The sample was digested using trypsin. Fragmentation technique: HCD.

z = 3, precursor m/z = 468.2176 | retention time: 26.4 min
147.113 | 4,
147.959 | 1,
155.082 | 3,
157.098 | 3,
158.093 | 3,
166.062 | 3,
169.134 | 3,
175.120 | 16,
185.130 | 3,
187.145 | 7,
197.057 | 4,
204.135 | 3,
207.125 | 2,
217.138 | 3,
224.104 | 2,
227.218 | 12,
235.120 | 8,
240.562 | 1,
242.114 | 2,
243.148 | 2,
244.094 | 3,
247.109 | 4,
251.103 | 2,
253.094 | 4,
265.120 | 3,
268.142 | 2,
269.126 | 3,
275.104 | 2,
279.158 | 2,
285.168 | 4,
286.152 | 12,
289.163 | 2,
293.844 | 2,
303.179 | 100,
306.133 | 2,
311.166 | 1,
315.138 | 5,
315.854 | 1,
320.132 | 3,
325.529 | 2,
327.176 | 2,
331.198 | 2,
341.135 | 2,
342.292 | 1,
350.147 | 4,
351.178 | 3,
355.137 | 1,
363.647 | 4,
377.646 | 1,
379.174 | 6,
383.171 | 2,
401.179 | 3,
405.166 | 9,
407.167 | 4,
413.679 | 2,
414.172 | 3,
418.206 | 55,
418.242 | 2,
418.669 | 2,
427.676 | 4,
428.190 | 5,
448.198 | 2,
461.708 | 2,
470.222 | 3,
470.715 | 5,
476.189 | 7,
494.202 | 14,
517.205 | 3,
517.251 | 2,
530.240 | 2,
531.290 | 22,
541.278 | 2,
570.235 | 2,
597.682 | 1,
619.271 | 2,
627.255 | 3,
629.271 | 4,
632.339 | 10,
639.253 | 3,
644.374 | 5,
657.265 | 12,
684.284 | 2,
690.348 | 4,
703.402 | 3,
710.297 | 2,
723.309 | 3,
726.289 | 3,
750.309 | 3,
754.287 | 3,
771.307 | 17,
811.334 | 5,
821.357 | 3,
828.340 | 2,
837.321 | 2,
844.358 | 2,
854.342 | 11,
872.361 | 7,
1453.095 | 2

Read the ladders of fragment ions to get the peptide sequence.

The precursor ion (m/z 468.2176, charge 3+) has a neutral mass of 1401.631 Da.

y series, C-terminal end first, starting from the mass of water plus a proton (19.018):
y1 175.120: +156.102 = R
y2 303.179: +128.059 = Q
y3 418.206: +115.027 = D
y4 531.290: +113.084 = L/I
y5 632.339: +101.049 = T
Last y -> MH+ (whole peptide): 770.30 = unidentified residues

b-ion series, N-terminus onward, starting at 1.007 (a proton):
b? 242.114: +241.107 = unidentified residues
b? 379.174: +137.060 = H
b? 494.202: +115.028 = D
b? 657.265: +163.063 = Y
b? 771.307: +114.042 = N
b? 872.361: +101.054 = T

What the steps support is [gap 241.107]HDYNTLDQR; they leave the rest open. L stands for leucine or isoleucine, which have the same mass.

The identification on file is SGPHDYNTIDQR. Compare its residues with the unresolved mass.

SGP weighs 241.106, for the gap of 241.107.
Its calculated mass is 1401.627 Da, and the precursor gives 1401.631.

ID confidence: 99%
Peak annotations: 175.120 -> y1, 303.179 -> y2, 418.206 -> y3, 531.290 -> y4, 632.339 -> y5, 242.114 -> b3, 379.174 -> b4, 494.202 -> b5, 657.265 -> b6, 771.307 -> b7, 872.361 -> b8, 158.093 -> y1-NH3, 285.168 -> y2-H2O, 286.152 -> y2-NH3, 401.179 -> y3-NH3, 224.104 -> b3-H2O, 476.189 -> b5-H2O, 639.253 -> b6-H2O, 320.132 -> b6-H2O(2+), 754.287 -> b7-NH3, 377.646 -> b7-NH3(2+), 854.342 -> b8-H2O, 427.676 -> b8-H2O(2+), 351.178 -> a4, 629.271 -> a6, 844.358 -> a8, 155.082 -> internal GP, 207.125 -> internal PH-CO, 235.120 -> internal PH, 244.094 -> internal DQ, 253.094 -> internal HD, 350.147 -> internal PHD, 407.167 -> internal GPHD, 627.255 -> internal PHDYN